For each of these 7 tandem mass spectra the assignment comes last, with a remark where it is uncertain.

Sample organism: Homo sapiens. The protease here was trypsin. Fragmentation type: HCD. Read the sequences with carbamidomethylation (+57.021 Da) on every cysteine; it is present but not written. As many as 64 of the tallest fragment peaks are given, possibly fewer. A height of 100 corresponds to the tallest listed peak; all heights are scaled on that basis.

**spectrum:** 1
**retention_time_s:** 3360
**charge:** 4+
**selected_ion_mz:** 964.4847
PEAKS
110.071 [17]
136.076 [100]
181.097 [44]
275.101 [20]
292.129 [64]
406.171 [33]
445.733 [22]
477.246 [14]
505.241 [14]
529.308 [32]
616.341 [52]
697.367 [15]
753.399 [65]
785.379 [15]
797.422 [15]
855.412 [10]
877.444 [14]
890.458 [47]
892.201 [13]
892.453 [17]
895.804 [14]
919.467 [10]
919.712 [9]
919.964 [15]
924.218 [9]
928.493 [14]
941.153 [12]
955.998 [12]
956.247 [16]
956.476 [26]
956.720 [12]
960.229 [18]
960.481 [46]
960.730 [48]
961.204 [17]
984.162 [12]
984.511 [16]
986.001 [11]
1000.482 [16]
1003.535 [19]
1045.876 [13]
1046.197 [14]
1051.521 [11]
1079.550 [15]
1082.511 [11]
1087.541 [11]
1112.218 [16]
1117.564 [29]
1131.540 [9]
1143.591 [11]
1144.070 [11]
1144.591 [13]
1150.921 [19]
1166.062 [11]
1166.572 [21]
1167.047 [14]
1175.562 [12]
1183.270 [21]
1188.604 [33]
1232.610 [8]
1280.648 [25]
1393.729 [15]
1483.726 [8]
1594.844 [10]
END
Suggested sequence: YQNVNTWQHRLELAMDYVSIINYLHHSPVGTR (high, 99%)
PTMs: none
Bonds covered: 18 of 31
Protein match: Protein O-mannose kinase (POMK, Q9H5K3)
Fragment annotation:
y5	529.308
y6	616.341
y7	753.399
y8	890.458
y8^2	445.733
y9	1003.535
y11	1280.648
y12	1393.729
y12^2	697.367
y14^2	797.422
y16^2	928.493
y17^2	986.001
y18^2	1051.521
y20^2	1143.591
y24^3	941.153
y26^3	1045.876
y27^3	1079.550
y28^3	1117.564
y30^3	1188.604
b2	292.129
b3	406.171
b4	505.241
b12^2	785.379
b14^2	877.444
b16^2	1000.482
b18^2	1131.540
b2-NH3	275.101
a4	477.246
parent-NH3^4	960.229
imm(H)	110.071
imm(Y)	136.076
parent-NH3^4 iso1	960.481
parent-NH3^4 iso2	960.730

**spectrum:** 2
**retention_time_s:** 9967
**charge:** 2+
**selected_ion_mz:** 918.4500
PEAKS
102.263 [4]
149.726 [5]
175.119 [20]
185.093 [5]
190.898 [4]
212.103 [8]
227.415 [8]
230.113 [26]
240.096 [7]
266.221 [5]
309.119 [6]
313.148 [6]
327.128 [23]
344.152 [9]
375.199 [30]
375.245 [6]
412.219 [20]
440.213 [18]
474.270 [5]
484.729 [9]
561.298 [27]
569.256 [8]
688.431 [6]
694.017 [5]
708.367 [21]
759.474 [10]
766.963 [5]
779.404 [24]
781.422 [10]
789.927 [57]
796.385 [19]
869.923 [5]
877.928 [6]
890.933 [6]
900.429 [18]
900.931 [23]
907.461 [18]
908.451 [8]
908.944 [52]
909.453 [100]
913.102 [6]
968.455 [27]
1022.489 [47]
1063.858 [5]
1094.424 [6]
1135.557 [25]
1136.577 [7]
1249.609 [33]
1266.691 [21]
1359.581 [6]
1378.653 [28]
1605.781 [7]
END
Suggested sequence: QTNLENLDQAFSVAER isolated at M+1 (fairly high, 90%)
PTMs: none
Bonds covered: 12 of 15
Protein match: Plectin (PLEC, Q15149)
Fragment annotation:
y1	175.119
y3	375.199
y4	474.270
y5	561.298
y6	708.367
y7	779.404
y8	907.461
y9	1022.489
y11	1249.609
y12	1378.653
y14	1605.781
b2	230.113
b3	344.152
b2-H2O	212.103
b3-NH3	327.128
b4-NH3	440.213
b5-NH3	569.256
b7-NH3	796.385
parent-H2O^2	908.944
parent-H2O^2 iso1	909.453

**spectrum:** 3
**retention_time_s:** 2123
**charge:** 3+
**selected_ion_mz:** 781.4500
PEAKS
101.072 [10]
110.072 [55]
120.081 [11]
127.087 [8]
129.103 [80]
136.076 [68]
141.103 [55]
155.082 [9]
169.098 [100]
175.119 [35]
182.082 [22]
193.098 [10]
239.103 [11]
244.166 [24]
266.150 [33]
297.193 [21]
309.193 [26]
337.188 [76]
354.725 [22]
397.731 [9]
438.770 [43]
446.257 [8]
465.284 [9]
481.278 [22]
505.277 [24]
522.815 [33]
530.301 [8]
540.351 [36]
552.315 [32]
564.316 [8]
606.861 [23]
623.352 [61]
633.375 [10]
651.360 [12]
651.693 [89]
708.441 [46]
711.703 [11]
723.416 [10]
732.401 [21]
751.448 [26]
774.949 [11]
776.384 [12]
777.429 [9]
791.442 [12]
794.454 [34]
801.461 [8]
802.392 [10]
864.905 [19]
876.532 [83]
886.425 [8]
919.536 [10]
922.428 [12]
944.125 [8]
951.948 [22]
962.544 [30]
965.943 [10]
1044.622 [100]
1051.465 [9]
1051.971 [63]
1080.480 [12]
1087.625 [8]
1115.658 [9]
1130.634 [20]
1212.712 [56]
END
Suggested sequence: (+43.01)-KPVAAAAAAPAPAPAPAPAPAPAKPK (fairly high, 90%)
PTMs: carbamylation on the N-terminus
Bonds covered: 12 of 25
Protein match: Myosin light chain 1/3, skeletal muscle isoform (MYL1, P05976)
Fragment annotation:
y2	244.166
y5	540.351
y7	708.441
y7^2	354.725
y9	876.532
y9^2	438.770
y11	1044.622
y11^2	522.815
y12	1115.658
y13	1212.712
y13^2	606.861
y17^2	774.949
b8	723.416
b9	794.454
b9^2	397.731
b10^2	446.257
b11	962.544
b12^2	530.301
b13	1130.634
y1-H2O	129.103
b6-NH3	564.316
b9-NH3	777.429
internal PAP	266.150
internal PAK	297.193
internal APAP	337.188
internal PAPAK	465.284
internal PVAAAA	481.278
internal PAPAPA	505.277

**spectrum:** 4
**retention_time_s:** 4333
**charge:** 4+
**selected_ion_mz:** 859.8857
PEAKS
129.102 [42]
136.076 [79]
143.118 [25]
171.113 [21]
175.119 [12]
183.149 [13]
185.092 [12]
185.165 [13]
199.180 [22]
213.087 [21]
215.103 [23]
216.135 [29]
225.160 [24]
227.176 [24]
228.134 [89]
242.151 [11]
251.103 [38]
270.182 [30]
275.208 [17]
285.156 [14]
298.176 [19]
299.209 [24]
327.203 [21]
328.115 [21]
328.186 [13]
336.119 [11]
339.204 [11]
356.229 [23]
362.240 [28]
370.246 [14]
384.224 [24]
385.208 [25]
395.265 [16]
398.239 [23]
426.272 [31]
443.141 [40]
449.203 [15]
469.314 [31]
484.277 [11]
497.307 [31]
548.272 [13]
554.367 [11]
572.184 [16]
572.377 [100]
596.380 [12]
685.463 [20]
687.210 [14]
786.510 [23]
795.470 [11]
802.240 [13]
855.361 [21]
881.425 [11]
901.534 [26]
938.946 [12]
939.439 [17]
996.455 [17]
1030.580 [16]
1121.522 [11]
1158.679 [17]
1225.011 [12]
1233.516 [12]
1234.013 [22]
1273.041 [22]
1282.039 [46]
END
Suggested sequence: GGLVGLVDYPDDDEDDDEDEDKEDTLPLSKK (high, 99%)
PTMs: none
Bonds covered: 18 of 30
Protein match: Serine/threonine-protein phosphatase 4 regulatory subunit 3A (PPP4R3A, Q6IN85)
Fragment annotation:
y2	275.208
y3	362.240
y5	572.377
y6	685.463
y7	786.510
y8	901.534
y9	1030.580
y10	1158.679
y15^2	881.425
y16^2	938.946
y17^2	996.455
y21^2	1233.516
y22^2	1282.039
b3	228.134
b4	327.203
b5	384.224
b6	497.307
b7	596.380
y1-H2O	129.102
y5-H2O	554.367
y21-NH3^2	1225.011
y22-H2O^2	1273.041
a4	299.209
a5	356.229
a6	469.314
internal GL-CO	143.118
internal GL	171.113
internal PD-CO	185.092
internal PD	213.087
internal VD	215.103
internal SK	216.135
internal GLV	270.182
internal PLS	298.176
internal PDD	328.115
internal LVD	328.186
internal GLVD	385.208
internal PLSK	426.272
internal PDDD	443.141
internal PDDDE	572.184
internal PDDDED	687.210
imm(Y)	136.076
y21^2 iso1	1234.013

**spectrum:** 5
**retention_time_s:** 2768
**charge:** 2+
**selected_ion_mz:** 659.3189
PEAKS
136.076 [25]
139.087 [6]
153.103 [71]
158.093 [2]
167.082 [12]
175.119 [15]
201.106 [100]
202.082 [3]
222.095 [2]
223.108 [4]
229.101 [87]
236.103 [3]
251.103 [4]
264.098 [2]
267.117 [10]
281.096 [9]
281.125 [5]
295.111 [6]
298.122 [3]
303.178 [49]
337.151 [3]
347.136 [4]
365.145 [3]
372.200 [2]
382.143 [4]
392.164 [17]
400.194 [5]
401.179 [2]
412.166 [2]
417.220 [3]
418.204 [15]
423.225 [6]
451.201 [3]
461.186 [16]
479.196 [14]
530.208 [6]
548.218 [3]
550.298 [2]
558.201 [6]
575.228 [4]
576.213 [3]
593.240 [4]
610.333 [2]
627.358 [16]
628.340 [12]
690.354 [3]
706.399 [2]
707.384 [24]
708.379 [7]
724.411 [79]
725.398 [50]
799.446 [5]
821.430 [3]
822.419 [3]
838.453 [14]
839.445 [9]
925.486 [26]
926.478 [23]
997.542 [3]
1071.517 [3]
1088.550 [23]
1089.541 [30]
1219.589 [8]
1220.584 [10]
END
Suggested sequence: PMYSNPPLN(+0.98)GAR (medium, 70%); PMYSNPPLNGAR isolated at M+1 (very low, 25%)
Protein match: Aspartate aminotransferase, mitochondrial (GOT2, P00505)
Fragment annotation under the best match:
y1	175.119
y3	303.178
y4	418.204
y6	628.340
y7	725.398
y8	839.445
y9	926.478
y10	1089.541
y11	1220.584
b2	229.101
b3	392.164
b4	479.196
b5	593.240
y1-NH3	158.093
y4-H2O	400.194
y4-NH3	401.179
y7-NH3	708.379
y8-NH3	822.419
y10-H2O	1071.517
b4-H2O	461.186
b5-H2O	575.228
b5-NH3	576.213
a2	201.106
a4	451.201
internal SN	202.082
internal YS-CO	223.108
internal YS	251.103
internal MY-CO	267.117
internal MY	295.111
internal YSN-H2O	347.136
internal YSN	365.145
internal MYS	382.143
internal PPLN(+0.98)	423.225
imm(Y)	136.076

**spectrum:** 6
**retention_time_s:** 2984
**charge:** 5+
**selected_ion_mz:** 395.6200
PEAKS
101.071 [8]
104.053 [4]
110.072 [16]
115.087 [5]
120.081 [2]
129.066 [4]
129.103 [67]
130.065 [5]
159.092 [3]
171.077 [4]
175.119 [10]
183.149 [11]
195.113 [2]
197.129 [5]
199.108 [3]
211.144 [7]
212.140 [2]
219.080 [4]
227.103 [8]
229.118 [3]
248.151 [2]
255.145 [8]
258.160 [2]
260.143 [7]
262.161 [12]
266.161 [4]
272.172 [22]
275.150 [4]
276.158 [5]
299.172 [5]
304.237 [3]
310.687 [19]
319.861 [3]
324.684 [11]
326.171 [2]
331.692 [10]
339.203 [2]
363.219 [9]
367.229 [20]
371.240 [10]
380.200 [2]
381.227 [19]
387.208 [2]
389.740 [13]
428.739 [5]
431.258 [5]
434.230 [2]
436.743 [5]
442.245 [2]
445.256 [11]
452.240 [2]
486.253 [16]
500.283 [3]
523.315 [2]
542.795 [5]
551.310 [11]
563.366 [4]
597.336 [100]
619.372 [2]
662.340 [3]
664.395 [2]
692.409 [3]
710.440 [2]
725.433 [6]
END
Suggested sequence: HKWVPLQIDMKPEVPR isolated at M+1 (low, 60%); HKWVPLQ(+0.98)IDMKPEVPR (very low, 25%)
Protein match: La-related protein 1 (LARP1, Q6PKG0)
Fragment annotation under the best match:
y1	175.119
y2	272.172
y3	371.240
y4	500.283
y5	597.336
y5^2	299.172
y6	725.433
y6^2	363.219
y7^2	428.739
y8^2	486.253
y9^2	542.795
b2	266.161
b3	452.240
b4	551.310
b4^2	276.158
b5^2	324.684
b6^2	381.227
b7^2	445.256
y2-NH3	255.145
b2-H2O	248.151
b3-H2O	434.230
b7-NH3^2	436.743
a4	523.315
internal PL-CO	183.149
internal VP	197.129
internal PE-CO	199.108
internal PL	211.144
internal PE	227.103
internal ID	229.118
internal MK	260.143
internal PEV	326.171
internal PLQ	339.203
imm(Q)	101.071
imm(M)	104.053
imm(H)	110.072
imm(W)	159.092

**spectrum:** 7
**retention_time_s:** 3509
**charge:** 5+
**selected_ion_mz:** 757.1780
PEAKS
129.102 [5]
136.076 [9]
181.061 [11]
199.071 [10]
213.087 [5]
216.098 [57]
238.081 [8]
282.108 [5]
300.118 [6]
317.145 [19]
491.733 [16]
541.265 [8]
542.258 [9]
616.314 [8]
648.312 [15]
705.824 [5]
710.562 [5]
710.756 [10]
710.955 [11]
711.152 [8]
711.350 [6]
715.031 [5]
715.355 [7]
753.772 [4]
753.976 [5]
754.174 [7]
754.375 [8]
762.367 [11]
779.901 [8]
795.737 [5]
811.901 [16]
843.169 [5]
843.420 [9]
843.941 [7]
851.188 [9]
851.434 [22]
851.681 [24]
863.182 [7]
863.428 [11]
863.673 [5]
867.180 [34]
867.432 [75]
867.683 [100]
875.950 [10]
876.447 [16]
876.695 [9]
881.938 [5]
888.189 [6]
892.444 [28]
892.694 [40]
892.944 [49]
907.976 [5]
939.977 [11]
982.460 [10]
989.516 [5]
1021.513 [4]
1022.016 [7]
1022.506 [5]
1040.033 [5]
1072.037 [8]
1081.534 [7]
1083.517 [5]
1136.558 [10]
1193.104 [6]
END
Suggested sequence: SQTPSERPTAQDVLETYQKVLDTLRDAMM(+15.99)SQAR (low, 50%); SQTPSERPTAQDVLETYQKVLDTLRDAM(+15.99)MSQAR (low, 40%)
Protein match: Protein O-mannose kinase (POMK, Q9H5K3)
Fragment annotation under the best match:
y11^2	648.312
y12^2	705.824
y13^2	762.367
y14^2	811.901
y15^2	875.950
y16^2	939.977
y17^2	1021.513
y18^2	1072.037
y18^3	715.031
y19^2	1136.558
y20^2	1193.104
y20^3	795.737
b2	216.098
b3	317.145
b23^3	863.428
y11-CH4SO^2	616.314
y14-CH4SO^2	779.901
y15-NH3^2	867.432
y16-CH4SO^2	907.976
y17-CH4SO^2	989.516
y18-CH4SO^2	1040.033
b2-NH3	199.071
b3-NH3	300.118
parent-NH3^5	753.772
imm(Y)	136.076
parent-NH3^5 iso1	753.976
parent-NH3^5 iso2	754.174
parent-NH3^5 iso3	754.375
y15^2 iso1	876.447
y17^2 iso1	1022.016